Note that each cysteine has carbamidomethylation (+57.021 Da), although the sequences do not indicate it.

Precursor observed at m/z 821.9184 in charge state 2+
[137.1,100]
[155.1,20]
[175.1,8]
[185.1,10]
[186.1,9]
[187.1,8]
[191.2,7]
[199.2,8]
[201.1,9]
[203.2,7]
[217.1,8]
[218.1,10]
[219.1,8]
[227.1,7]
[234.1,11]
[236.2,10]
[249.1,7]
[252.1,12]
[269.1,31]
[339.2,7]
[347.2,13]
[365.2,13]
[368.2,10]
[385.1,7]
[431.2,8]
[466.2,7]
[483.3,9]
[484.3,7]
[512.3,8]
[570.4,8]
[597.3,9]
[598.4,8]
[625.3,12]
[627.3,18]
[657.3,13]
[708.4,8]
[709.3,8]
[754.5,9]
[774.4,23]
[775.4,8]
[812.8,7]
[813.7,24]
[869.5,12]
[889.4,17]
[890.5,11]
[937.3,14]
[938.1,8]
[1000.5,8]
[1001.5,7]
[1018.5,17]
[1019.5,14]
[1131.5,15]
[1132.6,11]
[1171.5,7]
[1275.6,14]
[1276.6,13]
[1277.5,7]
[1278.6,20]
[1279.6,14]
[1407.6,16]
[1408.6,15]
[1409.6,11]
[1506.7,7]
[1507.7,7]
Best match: K[+8.0142]VEFLEDFGSDVNK[+8.0142]
Confidence in the match: very high, 99%
Modifications: a heavy SILAC label on K1 and a heavy SILAC label on K14
Monoisotopic mass: 1641.8221 Da
Intensity explained: 68%
Bond coverage: 13 of 13
Protein match: Pre-mRNA-processing factor 39 (PRPF39, Q86UA1)
Location: 573-586
Matched peaks: y(1)-H2O = 137.1, y(1) = 155.1, b(2)-H2O = 218.1, b(2) = 236.2, y(2)-NH3 = 252.1, y(2) = 269.1, b(3)-H2O = 347.2, b(3) = 365.2, y(3) = 368.2, y(4)-NH3 = 466.2, y(4) = 483.3, b(4) = 512.3, y(5) = 570.4, a(5) = 597.3, b(5) = 625.3, y(6) = 627.3, b(6) = 754.5, y(7) = 774.4, y(7) iso1 = 775.4, p-H2O^2 = 812.8, b(7) = 869.5, y(8) = 889.4, y(8) iso1 = 890.5, y(9)-H2O = 1000.5, y(9) = 1018.5, y(9) iso1 = 1019.5, y(10) = 1131.5, y(10) iso1 = 1132.6, b(11) = 1275.6, b(11) iso1 = 1276.6, y(11) = 1278.6, y(11) iso1 = 1279.6, y(12) = 1407.6, y(12) iso1 = 1408.6, y(13) = 1506.7, y(13) iso1 = 1507.7

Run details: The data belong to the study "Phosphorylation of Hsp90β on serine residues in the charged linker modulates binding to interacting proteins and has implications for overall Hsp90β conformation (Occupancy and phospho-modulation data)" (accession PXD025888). Biological source: Homo sapiens. Acquired on Orbitrap Fusion. Low-resolution MS/MS; allow 0.5 m/z on fragment masses.